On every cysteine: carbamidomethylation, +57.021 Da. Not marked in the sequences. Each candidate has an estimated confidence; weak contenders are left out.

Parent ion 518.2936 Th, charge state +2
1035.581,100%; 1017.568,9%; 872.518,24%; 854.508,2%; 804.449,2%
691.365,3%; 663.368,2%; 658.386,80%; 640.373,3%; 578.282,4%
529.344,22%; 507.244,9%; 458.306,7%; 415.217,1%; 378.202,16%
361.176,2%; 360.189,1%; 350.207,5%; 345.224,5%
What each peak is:
* 345.22 = y(3)
* 350.21 = a(2)
* 360.19 = b(2)-H2O
* 361.18 = b(2)-NH3
* 378.20 = b(2)
* 415.22 = int(K[hydroxyisobutyryl]EA)
* 458.31 = y(4)
* 507.24 = b(3)
* 529.34 = y(5)
* 578.28 = b(4)
* 640.37 = y(6)-H2O
* 658.39 = y(6)
* 663.37 = a(5)
* 691.37 = b(5)
* 804.45 = b(6)
* 854.51 = y(7)-H2O
* 872.52 = y(7)
* 1035.58 = prec
Hits:
#1 YK[hydroxyisobutyryl]EALLGR	90%
Modifications: hydroxyisobutyrylation on K2; Chemical formula: C47H78N12O14; Monoisotopic mass: 1034.5760 Da; Precursor error: -3.3 ppm; Species: Mus musculus; Observed mass: 1034.573 Da; Stretches of unproven order: G7-R8

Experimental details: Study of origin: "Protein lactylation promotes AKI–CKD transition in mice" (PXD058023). Sample from Mus musculus. Sample conditions: material: kidney. The sample was digested using trypsin. MS/MS acquired on timsTOF Pro. The software merged each recognised isotope cluster into one peak at charge 1.